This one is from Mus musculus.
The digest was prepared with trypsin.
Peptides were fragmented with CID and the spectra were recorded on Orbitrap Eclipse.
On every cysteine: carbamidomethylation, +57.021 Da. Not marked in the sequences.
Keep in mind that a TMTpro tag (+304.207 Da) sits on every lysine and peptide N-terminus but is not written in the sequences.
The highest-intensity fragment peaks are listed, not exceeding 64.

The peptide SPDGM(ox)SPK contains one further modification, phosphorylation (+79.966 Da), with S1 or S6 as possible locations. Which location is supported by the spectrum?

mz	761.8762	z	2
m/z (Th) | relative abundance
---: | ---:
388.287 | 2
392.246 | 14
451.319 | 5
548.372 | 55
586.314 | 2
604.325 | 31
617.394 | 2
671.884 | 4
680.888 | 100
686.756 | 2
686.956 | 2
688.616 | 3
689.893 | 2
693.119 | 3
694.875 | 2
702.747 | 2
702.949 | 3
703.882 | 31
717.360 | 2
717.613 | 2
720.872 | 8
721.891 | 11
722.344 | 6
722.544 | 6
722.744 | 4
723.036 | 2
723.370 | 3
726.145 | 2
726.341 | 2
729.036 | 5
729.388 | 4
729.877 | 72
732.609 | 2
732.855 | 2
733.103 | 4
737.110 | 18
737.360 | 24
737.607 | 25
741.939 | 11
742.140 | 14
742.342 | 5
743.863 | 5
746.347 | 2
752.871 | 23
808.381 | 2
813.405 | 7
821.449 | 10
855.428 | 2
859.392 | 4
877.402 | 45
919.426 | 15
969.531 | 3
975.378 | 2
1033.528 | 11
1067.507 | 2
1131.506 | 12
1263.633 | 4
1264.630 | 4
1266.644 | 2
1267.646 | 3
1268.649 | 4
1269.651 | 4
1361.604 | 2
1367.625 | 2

Fits S6, not S1: b(1)+ at 392.246, b(3)+ at 604.325 and y(5)+ at 919.426. The modification is placed on S6, which gives SPDGM(ox)S(ph)PK.

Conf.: 0.99
Fragment annotation:
  392.25 b(1)+
  451.32 y(1)+
  548.37 y(2)+
  586.31 b(3)-H2O+
  604.33 b(3)+
  617.39 y(3)-H3PO4+
  729.88 precursor-CH4SO++
  752.87 precursor-H2O++
  808.38 b(5)+
  821.45 y(5)-H3PO4+
  855.43 y(5)-CH4SO+
  877.40 b(6)-H3PO4+
  919.43 y(5)+
  975.38 b(6)+
  1033.53 y(7)-H3PO4+
  1067.51 y(7)-CH4SO+
  1131.51 y(7)+